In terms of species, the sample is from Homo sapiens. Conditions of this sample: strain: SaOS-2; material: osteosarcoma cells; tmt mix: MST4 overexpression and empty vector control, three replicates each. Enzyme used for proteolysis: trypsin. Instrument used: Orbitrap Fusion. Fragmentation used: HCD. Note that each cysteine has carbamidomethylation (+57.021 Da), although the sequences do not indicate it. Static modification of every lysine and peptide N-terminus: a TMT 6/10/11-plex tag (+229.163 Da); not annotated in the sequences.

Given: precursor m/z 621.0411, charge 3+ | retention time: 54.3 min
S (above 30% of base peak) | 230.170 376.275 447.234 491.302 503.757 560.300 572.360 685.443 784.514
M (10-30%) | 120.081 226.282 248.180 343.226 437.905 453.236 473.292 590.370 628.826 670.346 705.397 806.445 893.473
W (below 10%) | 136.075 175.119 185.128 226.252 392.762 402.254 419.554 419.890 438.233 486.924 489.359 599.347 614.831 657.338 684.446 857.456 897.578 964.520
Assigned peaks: int IA = 185.128 | intact tag = 230.170 | y1 = 376.275 | b2 = 402.254 | y6-H2O(2+) = 438.233 | b3 = 473.292 | y2 = 491.302 | b4 = 572.360 | y3 = 590.370 | b5 = 685.443 | y4 = 705.397 | b6 = 784.514 | y5 = 806.445 | y6 = 893.473 | y7 = 964.520
Suggested sequence: ATAVLVIASTDVDK (prob. 0.99)
Chemical formula: C77[13C]8H147N17[15N]2O26
Matched intensity: 60%
Backbone bonds with an ion: 12 of 13
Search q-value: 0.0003
Source protein: Eukaryotic translation initiation factor 2A (EIF2A, Q9BY44)
Residues: 232-245
Neutral mass: 1860.101 Da